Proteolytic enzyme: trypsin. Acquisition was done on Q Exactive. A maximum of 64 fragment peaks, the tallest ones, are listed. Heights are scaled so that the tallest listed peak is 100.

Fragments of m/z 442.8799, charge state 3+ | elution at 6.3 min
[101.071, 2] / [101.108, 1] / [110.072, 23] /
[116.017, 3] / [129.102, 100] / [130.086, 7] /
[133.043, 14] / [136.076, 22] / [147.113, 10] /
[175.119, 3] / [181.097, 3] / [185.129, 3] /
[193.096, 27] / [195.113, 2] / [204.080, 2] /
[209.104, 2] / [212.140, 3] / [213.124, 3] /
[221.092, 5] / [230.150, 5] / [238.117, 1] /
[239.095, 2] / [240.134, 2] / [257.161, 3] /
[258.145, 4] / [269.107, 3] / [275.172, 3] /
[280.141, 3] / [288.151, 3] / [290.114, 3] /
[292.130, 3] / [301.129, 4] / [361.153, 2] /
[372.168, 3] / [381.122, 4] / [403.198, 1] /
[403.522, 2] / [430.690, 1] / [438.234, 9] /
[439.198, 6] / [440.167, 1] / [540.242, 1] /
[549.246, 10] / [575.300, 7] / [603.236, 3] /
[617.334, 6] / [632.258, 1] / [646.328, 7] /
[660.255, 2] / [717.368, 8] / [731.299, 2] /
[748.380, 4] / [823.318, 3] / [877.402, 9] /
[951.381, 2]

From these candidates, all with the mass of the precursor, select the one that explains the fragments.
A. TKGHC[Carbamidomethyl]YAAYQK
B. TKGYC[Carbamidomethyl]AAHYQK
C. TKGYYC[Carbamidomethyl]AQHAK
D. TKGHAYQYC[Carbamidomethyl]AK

Option: B; peptide: TKGYC[Carbamidomethyl]AAHYQK.

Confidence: 99%
Ions assigned:
101.07  immonium Q
101.11  immonium K
110.07  immonium H
129.10  y1-H2O
130.09  y1-NH3
133.04  immonium C(cam)
136.08  immonium Y
147.11  y1
212.14  b2-H2O
213.12  b2-NH3
230.15  b2
257.16  y2-H2O
258.15  y2-NH3
275.17  y2
280.14  internal AAH
288.15  y4++
372.17  internal AHY
381.12  internal GYC[Carbamidomethyl]
430.69  y7-NH3++
438.23  y3
439.20  y7++
549.25  y9++
575.30  y4
646.33  y5
717.37  y6
877.40  y7